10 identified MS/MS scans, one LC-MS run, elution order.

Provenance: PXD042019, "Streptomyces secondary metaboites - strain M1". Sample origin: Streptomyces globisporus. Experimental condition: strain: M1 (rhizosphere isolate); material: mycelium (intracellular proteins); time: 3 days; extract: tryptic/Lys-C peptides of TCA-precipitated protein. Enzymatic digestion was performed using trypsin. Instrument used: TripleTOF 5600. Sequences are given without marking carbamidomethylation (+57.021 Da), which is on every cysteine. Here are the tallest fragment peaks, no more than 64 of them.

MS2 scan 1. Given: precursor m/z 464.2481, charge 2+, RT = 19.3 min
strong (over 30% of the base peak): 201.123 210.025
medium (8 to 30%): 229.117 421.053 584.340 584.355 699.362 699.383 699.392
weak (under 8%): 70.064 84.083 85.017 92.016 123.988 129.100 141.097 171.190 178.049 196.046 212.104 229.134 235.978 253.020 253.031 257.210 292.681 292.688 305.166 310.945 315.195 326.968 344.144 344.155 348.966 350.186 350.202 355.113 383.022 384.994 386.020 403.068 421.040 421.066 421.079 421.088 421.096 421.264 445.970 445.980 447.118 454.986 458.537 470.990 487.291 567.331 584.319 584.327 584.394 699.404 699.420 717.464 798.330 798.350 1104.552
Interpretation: DIDPQIAR 0.85
Fragment assignments:
487.291 y4
584.355 y5
292.681 y5++
699.383 y6
350.186 y6++
229.117 b2
344.144 b3
229.134 y2-NH3
567.331 y5-NH3
201.123 a2
70.064 immonium P

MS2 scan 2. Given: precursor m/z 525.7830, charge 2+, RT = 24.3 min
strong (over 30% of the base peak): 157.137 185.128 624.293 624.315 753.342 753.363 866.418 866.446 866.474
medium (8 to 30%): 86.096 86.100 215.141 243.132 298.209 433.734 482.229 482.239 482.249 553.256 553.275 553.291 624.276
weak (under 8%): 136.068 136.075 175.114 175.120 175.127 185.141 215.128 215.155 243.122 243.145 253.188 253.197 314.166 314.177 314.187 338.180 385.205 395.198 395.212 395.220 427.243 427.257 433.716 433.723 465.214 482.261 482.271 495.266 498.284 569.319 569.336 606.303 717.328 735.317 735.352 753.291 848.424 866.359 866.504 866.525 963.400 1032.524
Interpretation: AILEAASGYR 0.99
Fragment assignments:
175.120 y1
338.180 y2
395.198 y3
482.239 y4
553.275 y5
624.315 y6
753.363 y7
866.446 y8
433.723 y8++
185.128 b2
298.209 b3
427.257 b4
498.284 b5
569.336 b6
465.214 y4-NH3
606.303 y6-H2O
735.352 y7-H2O
848.424 y8-H2O
86.096 immonium L/I
136.075 immonium Y

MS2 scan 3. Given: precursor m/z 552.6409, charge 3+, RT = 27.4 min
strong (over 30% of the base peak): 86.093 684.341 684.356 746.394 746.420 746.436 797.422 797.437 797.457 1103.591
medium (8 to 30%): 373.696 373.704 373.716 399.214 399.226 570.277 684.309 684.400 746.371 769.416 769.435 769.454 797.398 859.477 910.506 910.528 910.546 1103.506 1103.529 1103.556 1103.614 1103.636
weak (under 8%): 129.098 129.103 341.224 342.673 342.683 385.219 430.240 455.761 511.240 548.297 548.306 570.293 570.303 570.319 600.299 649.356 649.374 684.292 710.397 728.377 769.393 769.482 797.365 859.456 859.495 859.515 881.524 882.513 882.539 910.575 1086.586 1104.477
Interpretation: ARAAAENIIPTTTGAAK 0.90
Fragment assignments:
548.306 y6
649.356 y7
746.394 y8
373.704 y8++
859.495 y9
430.240 y9++
570.303 b6
684.341 b7
342.673 b7++
797.422 b8
399.214 b8++
910.506 b9
455.761 b9++
684.356 b14++
129.103 y1-H2O
882.513 a9

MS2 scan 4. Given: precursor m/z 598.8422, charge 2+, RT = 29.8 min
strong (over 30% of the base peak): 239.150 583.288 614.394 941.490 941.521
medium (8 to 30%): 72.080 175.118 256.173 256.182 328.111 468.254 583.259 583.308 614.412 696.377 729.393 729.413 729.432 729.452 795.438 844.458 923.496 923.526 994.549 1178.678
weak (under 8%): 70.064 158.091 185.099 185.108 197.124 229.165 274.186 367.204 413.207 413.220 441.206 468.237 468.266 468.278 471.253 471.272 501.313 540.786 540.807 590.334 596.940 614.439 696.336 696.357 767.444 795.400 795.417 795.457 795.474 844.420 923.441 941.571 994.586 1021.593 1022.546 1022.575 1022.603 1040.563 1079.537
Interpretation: VRPDDIVQVR 0.99
Fragment assignments:
175.118 y1
274.186 y2
501.313 y4
614.394 y5
729.432 y6
844.458 y7
941.490 y8
471.253 y8++
256.173 b2
468.254 b4
583.288 b5
696.377 b6
795.438 b7
923.496 b8
1022.575 b9
158.091 y1-NH3
540.786 y9-NH3++
239.150 b2-NH3
767.444 a7
590.334 precursor-NH3++
328.111 int. PDD
70.064 immonium P
72.080 immonium V

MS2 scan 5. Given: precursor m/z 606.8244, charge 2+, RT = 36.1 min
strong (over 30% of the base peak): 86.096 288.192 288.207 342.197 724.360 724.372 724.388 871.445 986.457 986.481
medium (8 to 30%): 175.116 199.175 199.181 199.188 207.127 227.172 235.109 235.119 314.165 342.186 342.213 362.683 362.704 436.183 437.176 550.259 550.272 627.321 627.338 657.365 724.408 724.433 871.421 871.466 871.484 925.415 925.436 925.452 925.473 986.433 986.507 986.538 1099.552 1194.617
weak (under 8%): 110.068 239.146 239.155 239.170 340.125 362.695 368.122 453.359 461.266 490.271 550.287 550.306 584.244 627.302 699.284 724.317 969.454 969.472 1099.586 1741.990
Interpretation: ILDFPHSDLR 0.99
Fragment assignments:
175.116 y1
288.207 y2
490.271 y4
627.321 y5
314.165 y5++
724.372 y6
362.695 y6++
871.445 y7
986.481 y8
1099.552 y9
550.287 y9++
227.172 b2
342.197 b3
925.436 b8
969.454 y8-NH3
199.181 a2
340.125 int. HSD
437.176 int. PHSD
550.259 int. PHSDL
86.096 immonium L/I

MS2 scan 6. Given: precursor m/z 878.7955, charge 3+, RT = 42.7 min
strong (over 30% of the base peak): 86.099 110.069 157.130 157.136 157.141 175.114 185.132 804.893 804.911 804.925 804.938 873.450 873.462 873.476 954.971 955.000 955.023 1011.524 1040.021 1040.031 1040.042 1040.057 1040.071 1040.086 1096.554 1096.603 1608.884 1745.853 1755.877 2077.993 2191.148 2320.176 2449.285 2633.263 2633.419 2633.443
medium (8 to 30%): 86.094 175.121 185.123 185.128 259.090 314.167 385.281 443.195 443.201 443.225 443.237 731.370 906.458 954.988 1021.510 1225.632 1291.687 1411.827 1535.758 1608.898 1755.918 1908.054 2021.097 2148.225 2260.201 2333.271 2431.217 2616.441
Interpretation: AIEEIGLYHPVQNPSRIEVNAER 0.90
Fragment assignments:
175.121 y1
804.925 y14++
873.450 y15++
954.988 y16++
1011.524 y17++
1040.042 y18++
1096.603 y19++
1225.632 y21++
185.128 b2
314.167 b3
2260.201 b20
157.136 a2
86.094 immonium L/I
110.069 immonium H

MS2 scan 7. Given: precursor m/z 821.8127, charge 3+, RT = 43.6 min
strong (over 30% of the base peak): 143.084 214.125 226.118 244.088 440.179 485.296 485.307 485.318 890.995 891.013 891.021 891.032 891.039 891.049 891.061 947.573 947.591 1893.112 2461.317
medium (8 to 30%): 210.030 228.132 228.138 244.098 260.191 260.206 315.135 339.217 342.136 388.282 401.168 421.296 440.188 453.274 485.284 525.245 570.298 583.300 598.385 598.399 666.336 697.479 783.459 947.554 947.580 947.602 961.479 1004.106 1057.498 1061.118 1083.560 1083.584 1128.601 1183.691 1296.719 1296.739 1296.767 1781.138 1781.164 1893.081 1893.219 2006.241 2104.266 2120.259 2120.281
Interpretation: AAAENIIPTTTGAAKATALVLPQLK 0.90
Fragment assignments:
485.307 y4
598.399 y5
891.032 y18++
947.573 y19++
1004.106 y20++
1061.118 y21++
143.084 b2
570.298 b6
1083.560 b11
783.459 y16-NH3++
2104.266 y21-NH3
440.179 b5-NH3
666.336 b7-NH3

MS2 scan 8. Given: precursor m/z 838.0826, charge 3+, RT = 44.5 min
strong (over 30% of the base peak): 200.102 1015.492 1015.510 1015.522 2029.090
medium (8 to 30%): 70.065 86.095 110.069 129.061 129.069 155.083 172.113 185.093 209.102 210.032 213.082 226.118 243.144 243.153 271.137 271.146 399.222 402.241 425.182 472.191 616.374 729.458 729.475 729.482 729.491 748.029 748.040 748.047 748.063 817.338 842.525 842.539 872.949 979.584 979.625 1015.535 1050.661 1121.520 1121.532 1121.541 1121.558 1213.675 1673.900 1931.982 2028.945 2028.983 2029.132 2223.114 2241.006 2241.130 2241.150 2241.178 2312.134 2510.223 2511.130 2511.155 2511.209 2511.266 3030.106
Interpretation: AGAAPDPSTADSEEYAHILTLLNR 0.90
Fragment assignments:
402.241 y3
616.374 y5
729.458 y6
842.539 y7
1050.661 y9
872.949 y15++
1015.510 y18++
1121.558 y20++
200.102 b3
271.137 b4
243.144 a4
70.065 immonium P
86.095 immonium L/I
110.069 immonium H

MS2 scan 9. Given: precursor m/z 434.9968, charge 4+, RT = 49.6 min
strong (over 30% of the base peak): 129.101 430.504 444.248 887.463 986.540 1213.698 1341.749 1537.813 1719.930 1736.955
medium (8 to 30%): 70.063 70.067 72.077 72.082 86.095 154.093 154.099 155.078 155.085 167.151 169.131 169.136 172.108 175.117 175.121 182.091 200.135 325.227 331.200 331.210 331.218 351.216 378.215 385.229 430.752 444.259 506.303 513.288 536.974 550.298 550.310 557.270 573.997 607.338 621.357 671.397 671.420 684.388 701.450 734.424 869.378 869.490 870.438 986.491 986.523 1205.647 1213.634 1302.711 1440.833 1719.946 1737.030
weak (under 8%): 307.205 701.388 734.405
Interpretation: QAPVKNLVGEVRDGVR 0.90
Fragment assignments:
175.117 y1
331.210 y3
701.388 y6
887.463 y8
986.540 y9
550.310 y10++
1213.634 y11
607.338 y11++
1341.749 y12
1440.833 y13
513.288 y14+++
536.974 y15+++
684.388 y6-NH3
870.438 y8-NH3
182.091 b2-H2O
378.215 b4-H2O
506.303 b5-H2O
734.424 b7-NH3
172.108 a2
430.504 precursor-H2O++++
1736.955 precursor
70.067 immonium P
72.082 immonium V
86.095 immonium L/I
430.752 precursor-H2O++++ 13C

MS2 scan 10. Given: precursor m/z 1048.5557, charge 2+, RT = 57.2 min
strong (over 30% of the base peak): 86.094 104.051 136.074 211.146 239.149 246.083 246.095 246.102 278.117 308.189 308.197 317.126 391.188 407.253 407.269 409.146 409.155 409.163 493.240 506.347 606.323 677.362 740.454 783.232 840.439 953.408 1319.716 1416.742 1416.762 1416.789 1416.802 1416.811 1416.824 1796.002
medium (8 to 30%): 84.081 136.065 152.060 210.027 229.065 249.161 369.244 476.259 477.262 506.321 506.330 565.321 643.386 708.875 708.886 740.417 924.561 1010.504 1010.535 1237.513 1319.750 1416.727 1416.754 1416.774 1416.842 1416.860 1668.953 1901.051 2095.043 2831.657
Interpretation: MNYLASPPLVVAYAIAGSMK 0.90
Fragment assignments:
493.240 y5
606.323 y6
677.362 y7
840.439 y8
1010.535 y10
1319.750 y13
1416.789 y14
708.886 y14++
246.095 b2
409.155 b3
229.065 b2-NH3
308.197 int. PPL
506.330 int. PPLVV
84.081 immonium K-NH3
86.094 immonium L/I
104.051 immonium M
136.074 immonium Y